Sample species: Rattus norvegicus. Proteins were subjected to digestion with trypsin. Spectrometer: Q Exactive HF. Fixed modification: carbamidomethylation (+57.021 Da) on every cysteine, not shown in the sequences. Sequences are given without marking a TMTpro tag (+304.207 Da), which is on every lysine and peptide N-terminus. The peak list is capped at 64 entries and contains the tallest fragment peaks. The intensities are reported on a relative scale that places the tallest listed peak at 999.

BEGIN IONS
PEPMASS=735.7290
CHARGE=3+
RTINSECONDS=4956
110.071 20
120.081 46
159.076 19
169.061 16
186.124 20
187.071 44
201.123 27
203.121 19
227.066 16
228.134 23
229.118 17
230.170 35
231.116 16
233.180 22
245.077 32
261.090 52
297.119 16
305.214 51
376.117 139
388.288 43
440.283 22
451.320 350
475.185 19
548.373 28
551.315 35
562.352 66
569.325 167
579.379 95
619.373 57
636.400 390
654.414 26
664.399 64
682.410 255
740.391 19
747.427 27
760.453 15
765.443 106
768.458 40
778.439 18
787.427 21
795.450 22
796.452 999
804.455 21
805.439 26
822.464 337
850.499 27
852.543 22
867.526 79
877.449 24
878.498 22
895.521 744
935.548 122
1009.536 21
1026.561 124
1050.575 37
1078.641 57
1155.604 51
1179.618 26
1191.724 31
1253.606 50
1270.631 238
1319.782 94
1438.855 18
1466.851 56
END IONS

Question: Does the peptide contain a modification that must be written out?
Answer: None to report.

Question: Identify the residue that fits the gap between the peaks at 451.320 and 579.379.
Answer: Measured gap 128.059 versus residue mass 128.059: a match to glutamine (Q).

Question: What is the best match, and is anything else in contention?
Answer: YTLNVMEDLGEGQK - 0.99

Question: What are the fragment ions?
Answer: 159.076 internal GE-CO | 169.061 internal GE-H2O | 187.071 internal GE | 201.123 internal DL-CO | 203.121 internal VM-CO | 227.066 internal ED-H2O | 228.134 internal LN | 229.118 internal DL | 231.116 internal VM | 245.077 internal ED | 261.090 internal ME | 305.214 tag ion | 376.117 internal MED | 440.283 a1 | 451.320 y1 | 475.185 internal VMED | 551.315 b2-H2O | 562.352 y2-NH3 | 569.325 b2 | 579.379 y2 | 619.373 y3-NH3 | 636.400 y3 | 654.414 a3 | 664.399 b3-H2O | 682.410 b3 | 747.427 y4-H2O | 765.443 y4 | 768.458 a4 | 778.439 b4-H2O | 796.452 b4 | 804.455 y5-H2O | 805.439 y5-NH3 | 822.464 y5 | 867.526 a5 | 878.498 b5-NH3 | 895.521 b5 | 935.548 y6 | 1009.536 b6-NH3 | 1026.561 b6 | 1050.575 y7 | 1155.604 b7 | 1179.618 y8 | 1253.606 b8-NH3 | 1270.631 b8

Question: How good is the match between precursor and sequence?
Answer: The error is +0.3 ppm, given a calculated m/z of 735.7287.

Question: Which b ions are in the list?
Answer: b2, b3, b4, b5, b6, b7 and b8.

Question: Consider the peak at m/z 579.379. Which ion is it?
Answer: The peak at m/z 579.379 belongs to y2, i.e. the last 2 residues (QK), charge 1+.